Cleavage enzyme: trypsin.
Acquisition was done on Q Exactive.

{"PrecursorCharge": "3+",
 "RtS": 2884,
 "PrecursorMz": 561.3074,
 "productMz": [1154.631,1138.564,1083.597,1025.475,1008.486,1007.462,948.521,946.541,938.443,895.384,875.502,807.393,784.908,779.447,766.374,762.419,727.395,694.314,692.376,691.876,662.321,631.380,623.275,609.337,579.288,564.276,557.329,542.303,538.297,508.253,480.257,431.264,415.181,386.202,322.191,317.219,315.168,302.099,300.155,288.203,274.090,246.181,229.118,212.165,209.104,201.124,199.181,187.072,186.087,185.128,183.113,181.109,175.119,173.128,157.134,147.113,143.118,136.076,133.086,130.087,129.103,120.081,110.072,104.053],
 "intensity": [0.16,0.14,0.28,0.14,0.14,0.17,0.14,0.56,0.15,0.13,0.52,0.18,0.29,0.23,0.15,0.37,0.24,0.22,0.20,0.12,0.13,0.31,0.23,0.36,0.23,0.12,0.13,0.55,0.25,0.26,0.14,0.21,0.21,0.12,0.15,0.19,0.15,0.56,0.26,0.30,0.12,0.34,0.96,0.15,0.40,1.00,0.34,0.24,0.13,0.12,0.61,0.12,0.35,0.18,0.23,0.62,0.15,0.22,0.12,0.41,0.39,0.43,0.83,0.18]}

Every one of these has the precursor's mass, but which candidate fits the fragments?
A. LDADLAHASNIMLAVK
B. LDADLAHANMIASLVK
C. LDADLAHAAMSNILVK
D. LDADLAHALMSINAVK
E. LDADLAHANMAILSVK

D
Matched ions (b and y): 16 for A, 15 for B, 15 for C, 19 for D and 14 for E.

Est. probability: 90%
Interpreted peaks:
mz,ion
104.053,M immonium
110.072,H immonium
129.103,y1-H2O
130.087,y1-NH3
147.113,y1
157.134,LA-CO internal
181.109,AH-CO internal
185.128,LA internal
186.087,NA internal
187.072,DA internal
201.124,a2
209.104,AH internal
229.118,b2
246.181,y2
300.155,b3
302.099,DAD internal
315.168,SIN internal
317.219,y3
386.202,SINA internal
415.181,b4
431.264,y4
542.303,y10²⁺
631.380,y6
691.876,y13²⁺
692.376,y13²⁺ M+1
727.395,y14²⁺
762.419,y7
784.908,y15²⁺
807.393,b8
875.502,y8
946.541,y9
1083.597,y10
1138.564,b11
1154.631,y11